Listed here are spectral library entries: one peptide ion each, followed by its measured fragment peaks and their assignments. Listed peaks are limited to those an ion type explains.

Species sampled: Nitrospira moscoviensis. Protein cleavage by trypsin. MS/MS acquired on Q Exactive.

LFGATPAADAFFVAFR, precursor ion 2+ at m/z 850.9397
120.080 941 imm. F
129.065 80 internal-GA
141.101 154 internal-PA-28
155.080 168 internal-AT-18
169.097 195 internal-PA
171.112 95 internal-VA
173.091 104 internal-AT
175.118 593 y1
205.096 207 internal-FG
212.102 186 internal-GAT-18
230.112 182 internal-GAT
233.164 519 a2
240.133 123 internal-PAA
261.159 274 b2
276.133 114 internal-FGA
318.180 327 b3
322.187 89 y2
355.158 124 internal-PAAD
857.467 460 y7
897.454 100 b10-18
972.494 140 y8
1043.529 179 y9
1114.559 150 y10
1211.615 999 y11
1312.666 129 y12
1440.727 101 y14
Match probability: 0.99